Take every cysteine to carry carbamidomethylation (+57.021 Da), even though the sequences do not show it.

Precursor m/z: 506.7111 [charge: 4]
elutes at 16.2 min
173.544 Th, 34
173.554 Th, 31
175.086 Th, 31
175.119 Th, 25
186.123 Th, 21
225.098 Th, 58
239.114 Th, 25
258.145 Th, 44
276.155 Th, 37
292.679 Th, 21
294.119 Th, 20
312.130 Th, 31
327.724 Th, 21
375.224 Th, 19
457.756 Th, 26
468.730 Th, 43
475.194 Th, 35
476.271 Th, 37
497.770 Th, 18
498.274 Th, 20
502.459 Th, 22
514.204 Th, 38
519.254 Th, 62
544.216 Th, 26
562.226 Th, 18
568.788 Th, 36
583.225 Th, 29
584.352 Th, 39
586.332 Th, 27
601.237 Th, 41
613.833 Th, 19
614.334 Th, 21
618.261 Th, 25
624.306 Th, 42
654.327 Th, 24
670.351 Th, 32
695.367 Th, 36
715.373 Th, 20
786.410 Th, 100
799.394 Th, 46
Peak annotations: none
Call: unidentified

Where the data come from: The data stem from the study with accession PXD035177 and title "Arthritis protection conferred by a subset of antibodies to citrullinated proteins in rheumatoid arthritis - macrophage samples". The biological source of the sample is Mus musculus. Experimental condition: material: macrophage protein extract; treatment: LPS stimulation overnight; dose: 500 ng/ml LPS; extract: immunoprecipitation with biotinylated monoclonal antibody. The protease used was trypsin. Instrument: Orbitrap Fusion Lumos; fragmentation: HCD.